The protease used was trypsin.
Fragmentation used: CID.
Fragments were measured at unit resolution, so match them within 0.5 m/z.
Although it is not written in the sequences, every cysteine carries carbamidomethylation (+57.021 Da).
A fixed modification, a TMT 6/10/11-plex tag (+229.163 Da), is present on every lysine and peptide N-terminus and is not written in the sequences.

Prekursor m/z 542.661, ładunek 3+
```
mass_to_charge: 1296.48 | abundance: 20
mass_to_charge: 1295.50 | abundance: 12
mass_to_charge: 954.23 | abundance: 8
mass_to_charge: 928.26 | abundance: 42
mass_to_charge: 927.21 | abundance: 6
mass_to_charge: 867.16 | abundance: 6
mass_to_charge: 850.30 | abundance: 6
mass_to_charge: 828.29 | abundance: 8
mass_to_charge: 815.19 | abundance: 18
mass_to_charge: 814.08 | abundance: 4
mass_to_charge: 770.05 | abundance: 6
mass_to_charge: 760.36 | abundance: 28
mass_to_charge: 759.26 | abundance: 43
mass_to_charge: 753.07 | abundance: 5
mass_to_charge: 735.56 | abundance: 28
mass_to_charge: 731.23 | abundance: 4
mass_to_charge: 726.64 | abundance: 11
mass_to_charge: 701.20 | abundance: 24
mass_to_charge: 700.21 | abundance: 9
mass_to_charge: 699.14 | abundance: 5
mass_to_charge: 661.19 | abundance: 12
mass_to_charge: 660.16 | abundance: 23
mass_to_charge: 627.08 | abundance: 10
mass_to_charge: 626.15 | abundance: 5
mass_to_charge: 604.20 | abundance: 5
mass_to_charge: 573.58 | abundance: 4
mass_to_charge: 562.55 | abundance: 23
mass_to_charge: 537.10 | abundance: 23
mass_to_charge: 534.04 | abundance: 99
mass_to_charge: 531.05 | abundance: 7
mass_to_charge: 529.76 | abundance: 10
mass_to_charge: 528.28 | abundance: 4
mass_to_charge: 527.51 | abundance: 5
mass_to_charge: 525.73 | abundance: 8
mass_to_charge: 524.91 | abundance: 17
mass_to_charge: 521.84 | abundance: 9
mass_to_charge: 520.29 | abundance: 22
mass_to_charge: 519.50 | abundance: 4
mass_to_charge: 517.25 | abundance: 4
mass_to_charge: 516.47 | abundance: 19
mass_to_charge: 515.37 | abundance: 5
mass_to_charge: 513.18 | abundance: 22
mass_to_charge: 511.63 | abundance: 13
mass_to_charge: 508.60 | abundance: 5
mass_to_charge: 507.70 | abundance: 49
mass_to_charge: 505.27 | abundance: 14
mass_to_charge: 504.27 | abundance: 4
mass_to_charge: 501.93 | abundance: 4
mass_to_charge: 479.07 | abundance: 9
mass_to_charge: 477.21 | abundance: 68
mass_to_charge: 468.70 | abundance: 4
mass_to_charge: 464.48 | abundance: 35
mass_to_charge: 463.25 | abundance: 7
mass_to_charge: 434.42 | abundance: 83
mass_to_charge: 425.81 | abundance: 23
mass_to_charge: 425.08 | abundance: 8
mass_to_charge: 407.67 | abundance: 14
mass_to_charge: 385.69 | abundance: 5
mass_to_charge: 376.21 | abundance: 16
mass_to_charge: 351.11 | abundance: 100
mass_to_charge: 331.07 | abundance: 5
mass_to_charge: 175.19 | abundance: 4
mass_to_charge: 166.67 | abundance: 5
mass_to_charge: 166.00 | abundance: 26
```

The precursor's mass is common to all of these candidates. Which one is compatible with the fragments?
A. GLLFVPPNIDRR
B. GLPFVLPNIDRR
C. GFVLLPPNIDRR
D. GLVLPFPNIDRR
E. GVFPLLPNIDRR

A (GLLFVPPNIDRR). The number of matched b and y ions is 12 for A, 7 for B, 10 for C, 8 for D and 7 for E.

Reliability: confident
Fragment ions:
  331.07 y_2
  166.00 y_2²⁺
  385.69 y_6²⁺
  867.16 y_7
  434.42 y_7²⁺
  513.18 b_3
  660.16 b_4
  759.26 b_5
  477.21 b_7²⁺
  534.04 b_8²⁺
  1295.50 b_10
  726.64 b_11²⁺
  850.30 y_7-NH3
  425.08 y_7-H2O²⁺
  661.19 b_4 M+1